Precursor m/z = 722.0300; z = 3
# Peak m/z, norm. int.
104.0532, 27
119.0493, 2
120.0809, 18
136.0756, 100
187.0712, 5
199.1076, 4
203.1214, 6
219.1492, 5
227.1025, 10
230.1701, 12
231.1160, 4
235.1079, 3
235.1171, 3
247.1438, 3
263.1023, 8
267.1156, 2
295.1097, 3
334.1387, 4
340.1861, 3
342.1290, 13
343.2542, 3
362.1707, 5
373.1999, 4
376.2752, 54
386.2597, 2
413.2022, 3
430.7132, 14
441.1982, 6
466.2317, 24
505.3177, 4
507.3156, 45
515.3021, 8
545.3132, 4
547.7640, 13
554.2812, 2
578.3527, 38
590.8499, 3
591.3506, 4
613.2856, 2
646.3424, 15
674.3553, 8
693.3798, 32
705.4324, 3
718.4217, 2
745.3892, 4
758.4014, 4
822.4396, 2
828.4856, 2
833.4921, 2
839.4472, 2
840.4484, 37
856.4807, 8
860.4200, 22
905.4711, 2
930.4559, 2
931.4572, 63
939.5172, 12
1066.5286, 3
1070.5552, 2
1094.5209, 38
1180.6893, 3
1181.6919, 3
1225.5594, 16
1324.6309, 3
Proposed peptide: [+229.1629]-LSDEADAYMVFDAMK[+229.1629] - 0.99
Mods: a TMT 6/10/11-plex tag on the N-terminus and a TMT 6/10/11-plex tag on K15
Molecular formula: C90[13C]8H152N18[15N]2O30S2
Matched intensity: 77%
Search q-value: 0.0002
Observed mass: 2163.068 Da
What each peak is:
y1 +K[+229.1629] 376.2752
y2 +M 507.3156
y3 +A 578.3527
y4 +D 693.3798
y5 +F 840.4484
y6 +V 939.5172
y7 +M 1070.5552
b1 +[+229.1629]-L 343.2542
b3 +SD 545.3132
b4 +E 674.3553
b5 +A 745.3892
b6 +D 860.4200
b7 +A 931.4572
b8 +Y 1094.5209
b9 +M 1225.5594
b10 +V 1324.6309
y5-H2O 822.4396
a8 1066.5286
AD internal 187.0712
MV-CO internal 203.1214
VF-CO internal 219.1492
MV internal 231.1160
AY internal 235.1079
VF internal 247.1438
FD internal 263.1023
YM-CO internal 267.1156
YM internal 295.1097
FDA internal 334.1387
VFD internal 362.1707
imm(M) 104.0532
imm(F) 120.0809
imm(Y) 136.0756
tag ion 230.1701
Probably mixed in: [+229.1629]-GVEMPLPEDVIVAPELSENATPHLQTVEK[+229.1629] [z=5] - b2 386.2597, y2 505.3177, b3 515.3021, b4 646.3424, y4 705.4324, y5 833.4921, b6 856.4807, y8 1180.6893

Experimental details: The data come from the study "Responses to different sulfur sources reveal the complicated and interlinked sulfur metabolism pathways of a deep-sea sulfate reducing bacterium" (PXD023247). Source organism: Oceanidesulfovibrio marinus. Experimental condition: run type: fraction series; strain: CS1; material: cells. Digestion of the proteins employed trypsin. Acquired on Q Exactive Plus with HCD.